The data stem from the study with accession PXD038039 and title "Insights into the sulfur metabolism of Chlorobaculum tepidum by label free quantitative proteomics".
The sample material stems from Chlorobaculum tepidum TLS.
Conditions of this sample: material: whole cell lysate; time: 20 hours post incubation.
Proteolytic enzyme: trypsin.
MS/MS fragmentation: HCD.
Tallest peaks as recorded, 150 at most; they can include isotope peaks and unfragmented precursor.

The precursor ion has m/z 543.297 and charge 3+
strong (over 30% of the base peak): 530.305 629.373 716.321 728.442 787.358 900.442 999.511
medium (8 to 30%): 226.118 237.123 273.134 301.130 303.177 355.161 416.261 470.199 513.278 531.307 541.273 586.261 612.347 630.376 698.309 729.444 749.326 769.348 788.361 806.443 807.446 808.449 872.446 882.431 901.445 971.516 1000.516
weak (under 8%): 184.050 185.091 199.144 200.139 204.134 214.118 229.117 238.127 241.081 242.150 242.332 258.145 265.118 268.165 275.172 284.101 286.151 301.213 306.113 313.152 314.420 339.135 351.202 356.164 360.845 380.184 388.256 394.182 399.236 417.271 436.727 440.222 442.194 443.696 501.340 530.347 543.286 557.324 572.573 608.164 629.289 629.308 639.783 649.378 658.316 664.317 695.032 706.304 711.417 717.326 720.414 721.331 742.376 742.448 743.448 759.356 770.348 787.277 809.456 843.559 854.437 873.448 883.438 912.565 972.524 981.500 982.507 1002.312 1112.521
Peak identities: 303.177 [y2 +QR], 416.261 [y3 +L], 530.305 [y4 +N], 629.373 [y5 +V], 728.442 [y6 +V], 912.565 [y8 +AL], 716.321 [b6], 787.358 [b7 +A], 394.182 [b7(2+)], 900.442 [b8 +L], 999.511 [b9 +V], 286.151 [y2-NH3], 399.236 [y3-NH3], 513.278 [y4-NH3], 612.347 [y5-NH3], 711.417 [y6-NH3], 470.199 [b4-H2O], 698.309 [b6-H2O], 769.348 [b7-H2O], 882.431 [b8-H2O], 981.500 [b9-H2O], 872.446 [a8], 971.516 [a9], 199.144 [internal VV], 214.118 [internal VN], 229.117 [internal ID], 242.150 [internal LQ], 531.307 [y4 isotope], 630.376 [y5 isotope], 717.326 [b6 isotope], 729.444 [y6 isotope], 770.348 [b7-H2O isotope], 788.361 [b7 isotope], 873.448 [a8 isotope], 883.438 [b8-H2O isotope], 901.445 [b8 isotope], 972.524 [a9 isotope], 982.507 [b9-H2O isotope], 1000.516 [b9 isotope]
Proposed peptide: ESDRIDALVVNLQR
Est. probability: 99%
Mods: none
Chemical formula: C68H118N22O24
Theoretical neutral mass: 1626.8689 Da
Matched intensity: 67%
Bonds covered: 7 of 13
Protein: 3-phosphoshikimate 1-carboxyvinyltransferase (aroA, Q8KB71)
Protein positions: 347-360
Protein's organism: Chlorobaculum tepidum
Likely co-fragmented peptide: TYSPQEISAM[Oxidation]ILQK, 3+, precursor 542.28. Ions: 265.118 [b2], 275.172 [y2], 388.256 [y3], 501.340 [y4], 706.304 [b6], 806.443 [y7]